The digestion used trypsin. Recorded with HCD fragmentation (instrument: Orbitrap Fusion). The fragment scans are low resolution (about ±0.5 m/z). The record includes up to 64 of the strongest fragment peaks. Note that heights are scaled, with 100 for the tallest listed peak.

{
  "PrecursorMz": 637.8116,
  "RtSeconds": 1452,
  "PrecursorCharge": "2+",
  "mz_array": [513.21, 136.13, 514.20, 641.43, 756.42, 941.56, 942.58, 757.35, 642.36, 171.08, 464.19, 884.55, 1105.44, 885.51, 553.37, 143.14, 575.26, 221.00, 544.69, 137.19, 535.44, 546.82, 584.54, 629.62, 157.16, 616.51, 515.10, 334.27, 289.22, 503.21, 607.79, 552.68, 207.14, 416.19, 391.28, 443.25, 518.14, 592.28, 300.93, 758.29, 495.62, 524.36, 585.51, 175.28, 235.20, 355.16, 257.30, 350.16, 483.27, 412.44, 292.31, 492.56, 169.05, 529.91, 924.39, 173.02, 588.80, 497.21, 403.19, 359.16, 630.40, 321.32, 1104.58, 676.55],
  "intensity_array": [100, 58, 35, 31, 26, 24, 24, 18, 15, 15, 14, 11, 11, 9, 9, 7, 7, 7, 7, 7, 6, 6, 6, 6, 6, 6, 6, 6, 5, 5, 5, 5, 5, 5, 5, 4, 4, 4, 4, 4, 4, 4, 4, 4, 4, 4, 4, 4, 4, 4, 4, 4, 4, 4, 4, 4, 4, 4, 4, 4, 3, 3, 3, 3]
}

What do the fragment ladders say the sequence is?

Neutral mass 1273.609 Da (precursor m/z 637.8116, 2+).

From a start of water plus a proton (19.018), the y ions read from the C-terminal end:
y1 175.28: +156.26 = R
y3 359.16: +183.88 = a gap that could be A + L/I, or P + S
y4 416.19: +57.03 = G
y5 513.21: +97.02 = P
y6 584.54: +71.33 = A
y7 641.43: +56.89 = G
y8 756.42: +114.99 = D
y9 884.55: +128.13 = K/Q
y10 941.56: +57.01 = G
y11 1104.58: +163.02 = Y
From the end of the y ladder to the whole peptide (MH+): 170.04 = a gap that could be A + V, or G + L/I

b series from the N-terminal end, starting value H+ (1.007):
b2 171.08: +170.07 = a gap that could be A + V, or G + L/I
b3 334.27: +163.19 = Y
b4 391.28: +57.01 = G

The steps fix (170.07 Da)YG(K/Q)DGAPG(183.88 Da)R, where a mass stands for residues that they leave open.

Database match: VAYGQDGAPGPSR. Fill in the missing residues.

170.07 Da is VA, whose residues add up to 170.106.
183.88 Da is PS, whose residues add up to 184.085.
Whole peptide: calculated 1273.605 Da, measured 1273.609.

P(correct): 0.99
Ion assignments: 175.28 y1; 359.16 y3; 416.19 y4; 513.21 y5; 584.54 y6; 641.43 y7; 321.32 y7++; 756.42 y8; 884.55 y9; 941.56 y10; 1104.58 y11; 171.08 b2; 334.27 b3; 391.28 b4; 157.16 y1-H2O; 143.14 a2; 136.13 Imm-Y; 514.20 y5 isotope; 642.36 y7 isotope